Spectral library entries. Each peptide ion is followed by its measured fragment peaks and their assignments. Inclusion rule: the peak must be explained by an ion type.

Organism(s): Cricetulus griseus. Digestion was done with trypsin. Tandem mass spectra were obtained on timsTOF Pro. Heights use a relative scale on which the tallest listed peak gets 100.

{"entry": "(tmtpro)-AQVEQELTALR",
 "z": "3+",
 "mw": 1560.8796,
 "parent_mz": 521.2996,
 "mzs": [158.094, 175.120, 271.178, 348.255, 359.241, 376.252, 460.286, 476.315, 504.308, 556.335, 573.369, 575.381, 586.355, 603.378, 702.413, 704.422, 732.421, 812.463, 813.448, 830.470],
 "intensities": [22, 23, 9, 19, 6, 63, 26, 16, 100, 5, 30, 13, 7, 24, 35, 11, 16, 7, 17, 22],
 "ion": ["y1-NH3", "y1", "y2-NH3", "a1", "y3", "b1", "y4", "a2", "b2", "y5-NH3", "y5", "a3", "b3-NH3", "b3", "y6", "a4", "b4", "y7-H2O", "y7-NH3", "y7"]}
Match confidence: 99%

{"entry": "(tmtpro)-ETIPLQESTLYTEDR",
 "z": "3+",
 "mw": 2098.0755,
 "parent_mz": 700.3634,
 "mzs": [136.077, 175.120, 339.204, 406.261, 434.256, 517.293, 520.243, 535.306, 620.395, 630.375, 648.386, 683.301, 745.443, 796.385, 858.521, 897.430, 984.468, 1095.492, 1113.507, 1241.567],
 "intensities": [44, 20, 8, 4, 17, 12, 14, 59, 33, 7, 100, 36, 7, 17, 24, 10, 31, 3, 28, 5],
 "ion": ["Y immonium", "y1", "int(PLQ)", "a1", "b1", "b2-H2O", "y4", "b2", "a3", "b3-H2O", "b3", "y5", "b4", "y6", "b5", "y7", "y8", "y9-H2O", "y9", "y10"]}
Match confidence: 99%

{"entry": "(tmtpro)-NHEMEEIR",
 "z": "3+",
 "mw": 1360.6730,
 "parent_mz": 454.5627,
 "mzs": [102.056, 110.072, 288.202, 305.214, 391.261, 419.259, 539.283, 546.295, 677.326, 788.349, 806.365],
 "intensities": [6, 100, 5, 3, 4, 11, 3, 4, 4, 2, 5],
 "ion": ["E immonium", "H immonium", "y2", "cleaved tag", "a1", "b1", "b2-NH3", "y4", "y5", "y6-H2O", "y6"]}
Match confidence: 95%

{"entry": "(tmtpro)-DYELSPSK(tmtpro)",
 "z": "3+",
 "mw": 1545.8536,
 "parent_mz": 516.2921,
 "mzs": [102.056, 136.076, 305.215, 420.240, 451.323, 538.351, 555.307, 583.302, 635.403, 684.349, 712.345, 722.432],
 "intensities": [10, 100, 10, 74, 23, 81, 42, 71, 28, 51, 96, 4],
 "ion": ["E immonium", "Y immonium", "cleaved tag", "b1", "y1", "y2", "a2", "b2", "y3", "a3", "b3", "y4"]}
Match confidence: 99%